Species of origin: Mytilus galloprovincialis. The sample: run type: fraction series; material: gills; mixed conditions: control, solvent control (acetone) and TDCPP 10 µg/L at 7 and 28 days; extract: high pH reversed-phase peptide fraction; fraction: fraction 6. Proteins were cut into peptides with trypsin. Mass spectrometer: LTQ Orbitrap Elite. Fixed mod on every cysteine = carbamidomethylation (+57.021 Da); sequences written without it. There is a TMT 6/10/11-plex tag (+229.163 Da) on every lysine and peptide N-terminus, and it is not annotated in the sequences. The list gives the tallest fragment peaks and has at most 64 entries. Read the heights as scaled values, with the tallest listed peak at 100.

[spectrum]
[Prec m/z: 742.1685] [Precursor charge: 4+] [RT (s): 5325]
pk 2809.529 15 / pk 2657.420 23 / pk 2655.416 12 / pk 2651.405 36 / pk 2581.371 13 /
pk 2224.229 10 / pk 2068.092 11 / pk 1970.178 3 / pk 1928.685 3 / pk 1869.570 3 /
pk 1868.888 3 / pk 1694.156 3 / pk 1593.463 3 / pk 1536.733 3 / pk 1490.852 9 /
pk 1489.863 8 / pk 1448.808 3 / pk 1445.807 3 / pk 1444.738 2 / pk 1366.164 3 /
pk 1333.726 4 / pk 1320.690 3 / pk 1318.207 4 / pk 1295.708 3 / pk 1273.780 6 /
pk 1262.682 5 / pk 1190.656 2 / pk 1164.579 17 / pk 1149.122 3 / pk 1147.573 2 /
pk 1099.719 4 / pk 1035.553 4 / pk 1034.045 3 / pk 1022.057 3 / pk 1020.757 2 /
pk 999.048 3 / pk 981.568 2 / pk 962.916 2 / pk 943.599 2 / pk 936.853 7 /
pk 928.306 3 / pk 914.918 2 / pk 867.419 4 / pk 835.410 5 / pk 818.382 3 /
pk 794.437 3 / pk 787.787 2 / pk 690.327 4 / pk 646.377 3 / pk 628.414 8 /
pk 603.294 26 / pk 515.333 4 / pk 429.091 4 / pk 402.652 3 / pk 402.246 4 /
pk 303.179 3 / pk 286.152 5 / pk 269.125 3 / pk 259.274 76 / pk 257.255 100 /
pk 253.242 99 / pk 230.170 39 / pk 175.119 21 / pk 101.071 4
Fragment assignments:
101.071: imm Q
175.119: y1
230.170: intact tag
286.152: y2-NH3
303.179: y2
402.246: y3
515.333: y4
603.294: b5
628.414: y5
690.327: b6
818.382: b7
1099.719: y7
1262.682: b9
1273.780: y9
1489.863: y11
Best match: GGSGDSQKSTLSESSNKILVQR, probable
Precursor error: +0.0 ppm | Bond coverage: 12 of 21 | Organism: Mytilus galloprovincialis | Measured neutral mass: 2964.645 Da